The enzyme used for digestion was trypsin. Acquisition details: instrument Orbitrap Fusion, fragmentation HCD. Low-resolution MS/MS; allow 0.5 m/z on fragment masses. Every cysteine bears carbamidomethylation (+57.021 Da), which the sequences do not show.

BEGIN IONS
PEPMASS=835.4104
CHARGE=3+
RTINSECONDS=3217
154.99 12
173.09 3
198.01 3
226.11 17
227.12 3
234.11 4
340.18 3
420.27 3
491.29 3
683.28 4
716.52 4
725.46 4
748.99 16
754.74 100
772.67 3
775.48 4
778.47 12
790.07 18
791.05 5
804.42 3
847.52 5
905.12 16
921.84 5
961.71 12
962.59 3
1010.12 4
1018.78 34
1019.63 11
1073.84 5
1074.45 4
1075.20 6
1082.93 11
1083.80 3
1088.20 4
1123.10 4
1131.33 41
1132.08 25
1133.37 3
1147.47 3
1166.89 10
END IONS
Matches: {"ATAPQNLDDERVGGINQAYAWSK": 0.99}
Monoisotopic mass: 2503.2092 Da
Precursor error: +0.1 ppm
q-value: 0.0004
Neutral mass: 2503.209 Da
Order not fixed by the main ion series: A1-T2, E10-Y19, S22-K23
Ions assigned: y2 = 234.11, y3 = 420.27, y4 = 491.29, y14++ = 790.07, y15++ = 847.52, y16++ = 905.12, y17++ = 961.71, y18++ = 1018.78, y19++ = 1082.93, y20++ = 1131.33, y20+++ = 754.74, y21++ = 1166.89, y21+++ = 778.47, b2 = 173.09, b2-H2O = 154.99, b3-H2O = 226.11